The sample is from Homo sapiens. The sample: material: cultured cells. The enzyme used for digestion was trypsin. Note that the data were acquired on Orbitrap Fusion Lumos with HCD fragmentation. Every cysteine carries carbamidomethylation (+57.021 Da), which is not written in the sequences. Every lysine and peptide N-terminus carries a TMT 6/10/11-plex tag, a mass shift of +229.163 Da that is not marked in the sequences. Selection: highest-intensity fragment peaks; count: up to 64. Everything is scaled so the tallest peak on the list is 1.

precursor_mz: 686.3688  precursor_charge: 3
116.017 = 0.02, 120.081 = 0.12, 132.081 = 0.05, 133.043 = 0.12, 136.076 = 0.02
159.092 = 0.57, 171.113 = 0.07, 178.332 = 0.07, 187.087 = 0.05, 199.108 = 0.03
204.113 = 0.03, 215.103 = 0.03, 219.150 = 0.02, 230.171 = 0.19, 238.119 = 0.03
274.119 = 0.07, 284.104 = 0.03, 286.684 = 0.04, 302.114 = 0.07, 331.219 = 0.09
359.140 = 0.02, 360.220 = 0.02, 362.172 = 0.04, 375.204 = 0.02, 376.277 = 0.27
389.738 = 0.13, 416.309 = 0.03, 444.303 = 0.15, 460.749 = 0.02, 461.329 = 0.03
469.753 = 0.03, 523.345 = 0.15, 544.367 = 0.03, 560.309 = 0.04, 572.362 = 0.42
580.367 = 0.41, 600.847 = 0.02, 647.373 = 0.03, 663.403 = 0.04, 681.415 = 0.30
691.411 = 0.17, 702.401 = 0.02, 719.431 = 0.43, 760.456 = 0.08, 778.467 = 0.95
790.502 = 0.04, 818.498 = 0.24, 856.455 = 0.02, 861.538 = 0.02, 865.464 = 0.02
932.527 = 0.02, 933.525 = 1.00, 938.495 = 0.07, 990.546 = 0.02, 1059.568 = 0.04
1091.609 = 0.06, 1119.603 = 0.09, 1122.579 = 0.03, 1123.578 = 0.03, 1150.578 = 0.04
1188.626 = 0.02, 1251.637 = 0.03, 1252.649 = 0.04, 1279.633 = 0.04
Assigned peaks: y1 +K (376.28); y2 +F (523.35); y3 +G (580.37); y4 +T (681.42); y5 +P (778.47); y5^2 (389.74); y6 +C (938.50); y6^2 (469.75); b1 +T (331.22); b2 +I (444.30); b3 +Q (572.36); b4 +F (719.43); b5 +V (818.50); b6 +D (933.53); b7 +W (1119.60); b8 +C (1279.63); y4-18 (663.40); y5-18 (760.46); y6-18^2 (460.75); b4-17 (702.40); a2 (416.31); a3 (544.37); a5 (790.50); a7 (1091.61); a8 (1251.64); internal PT-28 (171.11); internal PT (199.11); internal VD (215.10); internal DW-28 (274.12); internal DW (302.11); internal CPT (359.14); internal FVD (362.17); internal QFV (375.20); imm(F) (120.08); imm(C(cam)) (133.04); imm(W) (159.09); whole tag (230.17); a8 13C (1252.65)
ID: TIQFVDWCPTGFK
Assignment confidence: 0.99
Formula: C91[13C]8H147N19[15N]2O24S; Calculated monoisotopic mass: 2056.0858 Da; Error: -0.6 ppm; Cleavages seen: 12 of 12; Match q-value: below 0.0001; Residues whose order the peaks leave open: none